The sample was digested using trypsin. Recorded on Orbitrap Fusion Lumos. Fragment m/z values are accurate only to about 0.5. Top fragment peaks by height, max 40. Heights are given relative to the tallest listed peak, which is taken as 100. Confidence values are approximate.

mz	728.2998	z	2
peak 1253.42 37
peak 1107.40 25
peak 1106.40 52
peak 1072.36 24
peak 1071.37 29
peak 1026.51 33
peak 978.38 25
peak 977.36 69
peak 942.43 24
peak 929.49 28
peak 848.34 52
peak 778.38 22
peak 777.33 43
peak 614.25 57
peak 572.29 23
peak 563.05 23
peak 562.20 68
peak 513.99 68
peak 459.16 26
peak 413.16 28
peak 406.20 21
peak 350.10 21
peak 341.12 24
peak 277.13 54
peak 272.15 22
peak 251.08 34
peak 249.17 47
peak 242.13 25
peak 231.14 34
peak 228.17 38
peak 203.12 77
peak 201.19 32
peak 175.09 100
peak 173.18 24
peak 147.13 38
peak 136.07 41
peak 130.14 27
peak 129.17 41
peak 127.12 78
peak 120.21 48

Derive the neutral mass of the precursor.
In daltons, 1454.585, from (m/z − 1.00728) × 2.

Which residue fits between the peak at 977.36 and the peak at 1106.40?
They sit 129.04 apart, and that matches glutamate (E) (residue mass 129.04).

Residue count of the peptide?
The peptide has 12 residues.

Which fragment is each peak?
147.13 → y1
413.16 → y3
614.25 → y5
777.33 → y6
848.34 → y7
977.36 → y8
1106.40 → y9
1253.42 → y10
203.12 → b2
350.10 → b3
929.49 → b8
129.17 → y1-H2O
175.09 → a2
120.21 → imm F
136.07 → imm Y
778.38 → y6 iso1
978.38 → y8 iso1
1107.40 → y9 iso1

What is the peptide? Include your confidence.
AMFEEAYSNYCK - 0.99